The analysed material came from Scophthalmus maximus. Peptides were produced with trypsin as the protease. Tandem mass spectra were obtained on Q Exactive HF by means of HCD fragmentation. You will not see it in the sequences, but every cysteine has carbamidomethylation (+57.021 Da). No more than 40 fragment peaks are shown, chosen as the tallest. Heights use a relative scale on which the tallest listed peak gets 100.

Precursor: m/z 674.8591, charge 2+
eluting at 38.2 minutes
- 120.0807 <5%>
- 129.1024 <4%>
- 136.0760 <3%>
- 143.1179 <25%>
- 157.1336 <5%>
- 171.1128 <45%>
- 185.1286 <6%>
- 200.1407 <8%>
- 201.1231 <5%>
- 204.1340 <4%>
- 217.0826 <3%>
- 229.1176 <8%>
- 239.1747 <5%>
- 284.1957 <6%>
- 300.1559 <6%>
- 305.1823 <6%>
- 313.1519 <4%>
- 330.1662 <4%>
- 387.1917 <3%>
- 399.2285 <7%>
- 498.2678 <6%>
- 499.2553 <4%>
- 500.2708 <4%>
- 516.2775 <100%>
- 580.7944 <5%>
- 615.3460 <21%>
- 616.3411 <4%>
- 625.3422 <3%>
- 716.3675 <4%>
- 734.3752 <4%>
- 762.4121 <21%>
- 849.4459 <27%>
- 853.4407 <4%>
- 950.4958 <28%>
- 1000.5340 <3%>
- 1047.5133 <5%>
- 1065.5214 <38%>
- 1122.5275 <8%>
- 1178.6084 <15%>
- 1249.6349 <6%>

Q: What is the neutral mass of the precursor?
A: A neutral mass of 1347.704 Da follows from (m/z − 1.00728) × 2.

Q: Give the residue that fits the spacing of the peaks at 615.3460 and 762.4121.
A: For a gap of 147.0661, the match is phenylalanine (F), with residue mass 147.0684.

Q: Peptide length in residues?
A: Number of residues: 13.

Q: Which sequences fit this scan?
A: VALDTSFVPNTGK [almost certain]

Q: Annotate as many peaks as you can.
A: 120.08 = F immonium; 129.10 = y1-H2O; 143.12 = a2; 157.13 = int(AL-CO); 171.11 = b2; 185.13 = int(AL); 201.12 = int(LD-CO); 204.13 = y2; 217.08 = int(DT); 229.12 = int(LD); 284.20 = b3; 300.16 = int(ALD); 305.18 = y3; 313.15 = int(PNT); 330.17 = int(LDT); 399.23 = b4; 498.27 = y5-H2O; 499.26 = y5-NH3; 500.27 = b5; 516.28 = y5; 580.79 = y11-H2O^2; 615.35 = y6; 716.37 = b7-H2O; 734.38 = b7; 762.41 = y7; 849.45 = y8; 950.50 = y9; 1047.51 = y10-H2O; 1065.52 = y10; 1178.61 = y11; 1249.63 = y12

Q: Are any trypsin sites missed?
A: Zero.

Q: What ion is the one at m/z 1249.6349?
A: m/z 1249.6349 is identified as y12, representing the last 12 residues (ALDTSFVPNTGK), charge 1+.

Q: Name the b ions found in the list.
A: b2, b3, b4, b5 and b7.